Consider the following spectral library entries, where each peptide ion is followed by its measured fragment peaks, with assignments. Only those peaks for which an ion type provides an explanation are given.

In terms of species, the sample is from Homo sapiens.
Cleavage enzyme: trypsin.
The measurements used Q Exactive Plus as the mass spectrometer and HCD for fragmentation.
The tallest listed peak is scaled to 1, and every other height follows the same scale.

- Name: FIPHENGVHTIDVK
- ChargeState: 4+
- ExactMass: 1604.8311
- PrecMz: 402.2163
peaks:
120.081;1.000 "imm. F"
246.181;0.486 "y2"
233.165;0.441 "a2"
129.102;0.333 "y1-18"
147.113;0.329 "y1"
235.119;0.219 "PH internal"
130.086;0.162 "y1-17"
449.231;0.069 "y12(3+)"
634.294;0.063 "PHENGV internal"
467.224;0.057 "HTID internal"
228.171;0.052 "y2-18"
575.341;0.051 "y5"
207.126;0.049 "PH-28 internal"
416.882;0.045 "y11(3+)"
624.819;0.045 "y11(2+)"
261.160;0.040 "b2"
361.208;0.037 "y3"
267.110;0.037 "HE internal"
712.398;0.037 "y6"
535.225;0.036 "PHENG internal"
330.164;0.035 "TID internal"
187.144;0.034 "TI-28 internal"
183.149;0.030 "IP-28 internal"
215.139;0.029 "TI internal"
197.129;0.029 "TI-18 internal"
201.123;0.028 "ID-28 internal"
356.703;0.026 "y6(2+)"
606.300;0.025 "b5-18"
239.115;0.024 "HT internal"
474.296;0.022 "y4"
364.164;0.022 "PHE internal"
211.145;0.020 "IP internal"
556.294;0.019 "y10(2+)"
229.120;0.014 "ID internal"
229.155;0.013 "y2-17"
ID confidence: almost certain